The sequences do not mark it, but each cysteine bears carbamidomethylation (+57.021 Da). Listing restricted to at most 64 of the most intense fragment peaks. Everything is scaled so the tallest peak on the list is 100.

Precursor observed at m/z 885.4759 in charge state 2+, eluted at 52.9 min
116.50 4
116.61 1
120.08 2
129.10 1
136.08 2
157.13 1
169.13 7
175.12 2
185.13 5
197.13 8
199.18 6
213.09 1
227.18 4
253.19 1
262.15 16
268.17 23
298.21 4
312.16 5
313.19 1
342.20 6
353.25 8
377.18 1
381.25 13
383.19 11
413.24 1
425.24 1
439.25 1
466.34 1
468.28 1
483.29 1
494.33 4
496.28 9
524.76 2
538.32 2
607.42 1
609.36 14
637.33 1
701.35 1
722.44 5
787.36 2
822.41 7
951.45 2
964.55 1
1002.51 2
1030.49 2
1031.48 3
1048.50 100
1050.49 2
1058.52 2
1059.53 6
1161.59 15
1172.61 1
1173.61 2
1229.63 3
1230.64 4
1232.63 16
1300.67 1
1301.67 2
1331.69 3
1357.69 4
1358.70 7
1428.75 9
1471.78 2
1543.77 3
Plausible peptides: {"ILN[Deamidated]PVAIPEGQFIDSR": "99%"}
Modifications: deamidation on N3; Molecular formula: C80H128N20O25; Calculated monoisotopic mass: 1768.9360 Da; Explained intensity: 78%; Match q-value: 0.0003; Protein match: Myosin-6 (MYH6, P13533); Precursor neutral mass: 1768.937 Da; Stretches of unproven order: G10-Q11, F12-I13
Annotated peaks: 1048.50 [y9] | 268.17 [internal PVA] | 1232.63 [y11] | 262.15 [y2] | 1161.59 [y10] | 609.36 [b6] | 381.25 [internal PVAI] | 383.19 [internal N[Deamidated]PVA] | 1428.75 [y13] | 197.13 [internal PV] | 822.41 [y7] | 169.13 [internal PV-CO] | 199.18 [a2] | 342.20 [b3] | 722.44 [b7] | 312.16 [internal N[Deamidated]PV] | 185.13 [internal AI] | 227.18 [b2] | 1543.77 [y14] | 1031.48 [y9-NH3] | 1331.69 [y12] | 1030.49 [y9-H2O] | 175.12 [y1] | 538.32 [b5] | 524.76 [y9 2+] | 120.08 [F immonium] | 951.45 [y8] | 377.18 [y3] | 157.13 [internal AI-CO] | 213.09 [internal N[Deamidated]P] | 637.33 [y5] | 425.24 [internal LN[Deamidated]PV] | 439.25 [b4]

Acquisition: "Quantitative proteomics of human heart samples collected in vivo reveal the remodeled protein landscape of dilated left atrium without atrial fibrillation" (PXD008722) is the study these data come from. The analysed material came from Homo sapiens. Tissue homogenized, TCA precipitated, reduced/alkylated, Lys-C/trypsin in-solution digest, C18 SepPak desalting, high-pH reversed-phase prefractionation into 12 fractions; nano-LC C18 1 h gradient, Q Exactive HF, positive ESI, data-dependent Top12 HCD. Recorded for this sample: material: right atrium biopsy; clinical group: mitral valve regurgitation; fraction: 6. Digested with trypsin. The technique used to fragment the peptides was HCD.